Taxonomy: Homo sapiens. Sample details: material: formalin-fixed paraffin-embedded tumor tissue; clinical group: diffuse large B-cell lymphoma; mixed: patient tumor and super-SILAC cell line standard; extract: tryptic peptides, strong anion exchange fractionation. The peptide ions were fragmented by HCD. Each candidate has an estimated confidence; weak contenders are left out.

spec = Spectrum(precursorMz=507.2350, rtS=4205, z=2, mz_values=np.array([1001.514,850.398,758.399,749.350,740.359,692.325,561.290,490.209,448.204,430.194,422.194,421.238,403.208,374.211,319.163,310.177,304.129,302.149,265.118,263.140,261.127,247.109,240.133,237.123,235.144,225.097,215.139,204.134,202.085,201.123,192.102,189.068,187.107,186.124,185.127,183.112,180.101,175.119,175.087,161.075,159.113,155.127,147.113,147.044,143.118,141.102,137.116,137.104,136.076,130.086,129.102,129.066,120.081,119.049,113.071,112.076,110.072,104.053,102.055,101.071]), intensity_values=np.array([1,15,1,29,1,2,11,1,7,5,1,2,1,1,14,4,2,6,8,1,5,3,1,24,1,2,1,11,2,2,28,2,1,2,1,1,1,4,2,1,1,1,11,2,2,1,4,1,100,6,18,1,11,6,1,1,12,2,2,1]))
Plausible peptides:
1) YTGMLEDGK - 99%
Chemical formula: C43H68N10O16S; Calculated monoisotopic mass: 1012.4535 Da; Mass error: +1.9 ppm; Intensity explained: 70%; Neutral mass: 1012.455 Da; Order not shown by the fragments: none
Assigned peaks: 147.113 y1+, 204.134 y2+, 319.163 y3+, 448.204 y4+, 561.290 y5+, 692.325 y6+, 749.350 y7+, 850.398 y8+, 265.118 b2+, 129.102 y1-H2O+, 130.086 y1-NH3+, 186.124 y2-H2O+, 187.107 y2-NH3+, 430.194 y4-H2O+, 247.109 b2-H2O+, 304.129 b3-H2O+, 237.123 a2+, 161.075 int. GM-CO, 189.068 int. GM, 102.055 imm(E), 104.053 imm(M), 136.076 imm(Y)